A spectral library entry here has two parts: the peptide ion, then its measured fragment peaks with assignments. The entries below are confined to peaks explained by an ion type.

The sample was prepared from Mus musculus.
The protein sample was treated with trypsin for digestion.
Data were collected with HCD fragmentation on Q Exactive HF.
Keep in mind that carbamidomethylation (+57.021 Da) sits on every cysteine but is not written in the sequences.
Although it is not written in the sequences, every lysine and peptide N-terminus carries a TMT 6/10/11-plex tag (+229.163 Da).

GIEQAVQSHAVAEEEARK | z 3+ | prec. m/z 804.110
197.104;154 SH-CO internal
209.103;98 HA internal
225.098;94 SH internal
230.170;1000 tag ion
287.192;278 b_1
296.135;103 SHA internal
372.280;183 a_2
376.275;281 y_1
400.275;191 b_2
501.326;38 a_3
529.318;386 b_3
581.315;122 b_9-H2O^2+
586.387;45 y_3-NH3
603.416;182 y_3
629.384;48 a_4
657.378;505 b_4
700.420;124 a_5
728.416;670 b_5
732.456;50 y_4
799.487;94 a_6
827.484;395 b_6
844.471;47 y_5-NH3
861.500;122 y_5
927.545;36 a_7
955.543;307 b_7
1014.580;39 a_8
1024.561;141 b_8-H2O
1042.575;194 b_8
1044.563;57 y_7-NH3
1061.580;265 y_7
1160.651;179 y_8
1214.657;104 y_9-NH3
1231.683;191 y_9
1368.745;49 y_10
1455.775;98 y_11
1456.780;109 y_11 M+1
Confidence in the match: confident, 99%